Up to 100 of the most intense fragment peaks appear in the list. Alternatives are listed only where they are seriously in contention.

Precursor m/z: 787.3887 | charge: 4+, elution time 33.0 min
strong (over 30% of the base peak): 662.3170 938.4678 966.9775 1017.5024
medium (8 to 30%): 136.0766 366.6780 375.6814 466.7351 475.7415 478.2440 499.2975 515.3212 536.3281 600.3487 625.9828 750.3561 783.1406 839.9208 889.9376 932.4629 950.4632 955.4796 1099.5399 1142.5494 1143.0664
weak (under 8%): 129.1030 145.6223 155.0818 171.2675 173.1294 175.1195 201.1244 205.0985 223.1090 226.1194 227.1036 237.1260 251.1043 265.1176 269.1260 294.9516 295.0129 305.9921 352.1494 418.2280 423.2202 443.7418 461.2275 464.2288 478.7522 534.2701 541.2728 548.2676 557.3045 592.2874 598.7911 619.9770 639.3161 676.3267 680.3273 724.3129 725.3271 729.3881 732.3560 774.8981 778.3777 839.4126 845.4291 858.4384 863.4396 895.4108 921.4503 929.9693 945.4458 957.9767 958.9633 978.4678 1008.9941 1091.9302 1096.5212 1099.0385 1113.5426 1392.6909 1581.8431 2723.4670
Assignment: PQTHQASISYTGPTERPPNEPEETPVQR
Confidence: 99%
Other candidates: none close
Modifications: none | Mass error: +6.1 ppm | From protein: Acylglycerol kinase, mitochondrial (AGK, Q53H12) | Protein positions: 245-272 | Measured neutral mass: 3145.526 Da
Fragment annotation: 966.9775 y17++, 938.4678 y16++, 1017.5024 y18++, 136.0766 immonium Y, 466.7351 b9-H2O++, 955.4796 y8+, 478.2440 y8++, 932.4629 b9-H2O+, 950.4632 b9+, 475.7415 b9++, 366.6780 b7-H2O++, 625.9828 y16+++, 889.9376 y15++, 375.6814 b7++, 750.3561 b7+, 1099.5399 y19++ 13C, 1142.5494 y20++, 600.3487 y5+, 499.2975 y4+, 783.1406 prec-NH3++++, 839.9208 y14++ 13C, 845.4291 b8-H2O+, 774.8981 y13++, 732.3560 b7-H2O+, 1099.0385 y19++, 423.2202 b8-H2O++, 839.4126 y14++, 598.7911 b11-H2O++, 1096.5212 b20++, 639.3161 y11-H2O++, 729.3881 y6+, 1392.6909 y12+, 863.4396 b8+, 1113.5426 b10+, 858.4384 y7+, 548.2676 b10-H2O++, 1008.9941 y18-NH3++, 464.2288 b4+, 592.2874 b5+, 676.3267 b13-NH3++, 957.9767 y17-H2O++, 226.1194 b2+, 251.1043 int. SY, 223.1090 int. SY-CO, 352.1494 int. SYT, 237.1260 int. YT-CO, 201.1244 int. SI, 155.0818 int. GP, 227.1036 int. EP, 265.1176 int. YT, 175.1195 y1+, 173.1294 int. SI-CO

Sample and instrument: The sample material stems from Homo sapiens. Precursor fragmentation: HCD.